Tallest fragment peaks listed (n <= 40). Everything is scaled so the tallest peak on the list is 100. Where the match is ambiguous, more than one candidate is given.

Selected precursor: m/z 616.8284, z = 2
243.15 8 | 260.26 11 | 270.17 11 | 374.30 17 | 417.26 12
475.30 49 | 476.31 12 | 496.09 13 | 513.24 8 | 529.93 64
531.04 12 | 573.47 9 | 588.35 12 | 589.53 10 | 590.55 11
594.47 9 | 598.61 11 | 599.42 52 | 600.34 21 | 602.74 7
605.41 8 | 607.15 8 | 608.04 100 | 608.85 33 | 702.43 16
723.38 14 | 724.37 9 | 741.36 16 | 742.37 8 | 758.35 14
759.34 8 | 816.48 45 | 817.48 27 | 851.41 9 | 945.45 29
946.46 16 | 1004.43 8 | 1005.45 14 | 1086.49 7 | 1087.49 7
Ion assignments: 608.04 [prec-H2O²⁺] | 529.93 [y9²⁺] | 475.30 [y4] | 816.48 [y7] | 945.45 [y8] | 817.48 [y7+i] | 374.30 [y3] | 946.46 [y8+i] | 741.36 [b7-NH3] | 702.43 [y6] | 758.35 [b7] | 417.26 [b4] | 588.35 [y5] | 476.31 [y4+i] | 270.17 [b3-H2O] | 260.26 [y2] | 573.47 [y10²⁺] | 759.34 [b7+i] | 742.37 [b7-NH3+i] | 513.24 [b5-H2O] | 243.15 [y2-NH3] | 1086.49 [b10]
Candidates, best first:
* SSLENNITNLK	99%
PTMs: none
Formula: C51H89N15O20
Monoisotopic mass: 1231.6408 Da
Mass error: +1.1 ppm
Explained intensity: 66%
Cleavages seen: 10 of 10
Source protein: Uncharacterized protein (A0A8W8KMN9)
Residues: 74-84
Observed mass: 1231.642 Da

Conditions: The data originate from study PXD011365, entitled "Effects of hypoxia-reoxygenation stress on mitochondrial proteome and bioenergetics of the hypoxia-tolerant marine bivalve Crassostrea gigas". The sample was prepared from Magallana gigas. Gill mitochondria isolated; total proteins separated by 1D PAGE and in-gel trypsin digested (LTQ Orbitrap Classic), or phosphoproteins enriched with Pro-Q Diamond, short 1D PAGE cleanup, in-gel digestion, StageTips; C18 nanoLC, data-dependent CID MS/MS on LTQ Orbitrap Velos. Experimental condition: material: gill mitochondria; extract: phosphoprotein-enriched mitochondrial proteins. The digest was prepared with trypsin. Precursor fragmentation: CID. MS2 resolution: low (0.5 m/z tolerance).